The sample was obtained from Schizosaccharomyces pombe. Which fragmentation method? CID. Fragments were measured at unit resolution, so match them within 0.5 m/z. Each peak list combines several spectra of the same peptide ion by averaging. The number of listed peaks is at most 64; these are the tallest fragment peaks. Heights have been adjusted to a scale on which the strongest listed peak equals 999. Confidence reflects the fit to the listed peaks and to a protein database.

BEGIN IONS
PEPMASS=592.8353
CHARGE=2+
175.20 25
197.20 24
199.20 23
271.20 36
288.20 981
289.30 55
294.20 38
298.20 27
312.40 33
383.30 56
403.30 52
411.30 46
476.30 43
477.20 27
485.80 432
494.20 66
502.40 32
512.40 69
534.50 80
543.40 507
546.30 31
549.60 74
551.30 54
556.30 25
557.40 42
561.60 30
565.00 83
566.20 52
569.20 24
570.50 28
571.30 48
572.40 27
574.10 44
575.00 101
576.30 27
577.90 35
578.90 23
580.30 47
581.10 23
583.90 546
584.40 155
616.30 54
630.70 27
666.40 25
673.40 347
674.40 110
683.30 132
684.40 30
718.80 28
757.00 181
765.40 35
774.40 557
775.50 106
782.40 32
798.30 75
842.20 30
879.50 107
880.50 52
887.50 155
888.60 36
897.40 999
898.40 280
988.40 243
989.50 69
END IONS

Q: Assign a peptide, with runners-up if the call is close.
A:
#1 VPTLTGNVDLR (confidence 0.99)

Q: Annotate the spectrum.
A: y1 at 175.20, y2 at 288.20, y3 at 403.30, y4 at 502.40, y5 at 616.30, y6 at 673.40, y7 at 774.40, y8 at 887.50, y9 at 988.40, y10^2+ at 543.40, b2 at 197.20, b3 at 298.20, b4 at 411.30, b5 at 512.40, b6 at 569.20, b7 at 683.30, b8 at 782.40, b9 at 897.40, y2-NH3 at 271.20, y9-H2O^2+ at 485.80, y10-H2O^2+ at 534.50, b5-H2O at 494.20, b6-H2O at 551.30, b7-NH3 at 666.40, b8-NH3 at 765.40, b9-H2O at 879.50, a4 at 383.30, precursor-H2O^2+ at 583.90, y6 M+1 at 674.40, b7 M+1 at 684.40, y7 M+1 at 775.50, y8 M+1 at 888.60, b9 M+1 at 898.40, y9 M+1 at 989.50

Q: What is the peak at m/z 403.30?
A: The peak at m/z 403.30 belongs to y3, i.e. the last 3 residues (DLR), charge 1+.

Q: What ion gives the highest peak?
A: m/z 897.40 is due to b9, that is, the first 9 residues (VPTLTGNVD), charge 1+.

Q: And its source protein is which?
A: DnaJ homolog 1, mitochondrial (mdj1, P87239), residues 388 to 398.

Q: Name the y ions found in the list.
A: y1, y2, y3, y4, y5, y6, y7, y8, y9 and y10.